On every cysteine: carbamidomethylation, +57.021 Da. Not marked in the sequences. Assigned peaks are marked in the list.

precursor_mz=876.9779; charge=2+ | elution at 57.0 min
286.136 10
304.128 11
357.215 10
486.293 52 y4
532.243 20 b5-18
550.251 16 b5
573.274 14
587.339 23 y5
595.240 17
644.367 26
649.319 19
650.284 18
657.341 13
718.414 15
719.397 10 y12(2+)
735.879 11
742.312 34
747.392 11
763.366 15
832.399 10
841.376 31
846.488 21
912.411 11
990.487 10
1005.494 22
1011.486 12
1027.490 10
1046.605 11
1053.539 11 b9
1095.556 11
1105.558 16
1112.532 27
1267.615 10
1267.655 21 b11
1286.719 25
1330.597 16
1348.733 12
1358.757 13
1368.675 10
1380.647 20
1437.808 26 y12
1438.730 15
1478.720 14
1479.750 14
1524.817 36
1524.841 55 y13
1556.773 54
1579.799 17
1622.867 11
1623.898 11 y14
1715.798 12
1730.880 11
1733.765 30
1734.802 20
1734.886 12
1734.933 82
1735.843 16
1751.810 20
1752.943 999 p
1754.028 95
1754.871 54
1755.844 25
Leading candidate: EVSSFLDKFLTPIEK, 0.90
Modified residues: none; Theoretical neutral mass: 1751.9346 Da; Precursor error: +3.8 ppm; Matched intensity: 54%; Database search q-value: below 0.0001; Observed mass: 1751.941 Da; Order not fixed by the main ion series: S4-F5, L6-F9, P12-K15

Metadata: The biological material was derived from Chryseobacterium nematophagum. Sample conditions: material: culture supernatant (secreted proteins); time: overnight culture; extract: TCA precipitation. Proteins were proteolysed with trypsin. Note that the instrument was timsTOF HT.